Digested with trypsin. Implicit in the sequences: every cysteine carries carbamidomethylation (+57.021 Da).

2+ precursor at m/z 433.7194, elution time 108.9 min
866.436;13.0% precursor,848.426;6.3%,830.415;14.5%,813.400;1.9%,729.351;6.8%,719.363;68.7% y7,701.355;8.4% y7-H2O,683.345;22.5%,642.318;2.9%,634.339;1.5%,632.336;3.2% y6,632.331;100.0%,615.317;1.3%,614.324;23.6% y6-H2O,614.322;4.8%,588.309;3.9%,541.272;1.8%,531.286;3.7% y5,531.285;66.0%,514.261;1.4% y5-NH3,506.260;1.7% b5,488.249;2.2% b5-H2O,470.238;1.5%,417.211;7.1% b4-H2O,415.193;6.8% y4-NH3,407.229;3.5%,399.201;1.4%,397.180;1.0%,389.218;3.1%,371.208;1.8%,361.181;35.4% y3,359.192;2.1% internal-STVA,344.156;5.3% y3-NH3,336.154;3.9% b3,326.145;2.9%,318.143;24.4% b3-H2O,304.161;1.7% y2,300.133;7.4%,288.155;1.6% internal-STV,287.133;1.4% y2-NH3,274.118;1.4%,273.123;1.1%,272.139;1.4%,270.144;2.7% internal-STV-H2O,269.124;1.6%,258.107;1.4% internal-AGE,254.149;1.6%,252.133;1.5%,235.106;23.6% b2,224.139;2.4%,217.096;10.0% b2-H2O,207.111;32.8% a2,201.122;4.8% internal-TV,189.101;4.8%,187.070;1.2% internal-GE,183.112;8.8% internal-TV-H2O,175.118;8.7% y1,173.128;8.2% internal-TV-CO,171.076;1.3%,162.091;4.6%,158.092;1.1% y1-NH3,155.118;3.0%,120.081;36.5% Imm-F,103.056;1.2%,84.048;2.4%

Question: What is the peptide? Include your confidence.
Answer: FSTVAGER, 99%

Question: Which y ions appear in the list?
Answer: y1, y2, y3, y5, y6 and y7.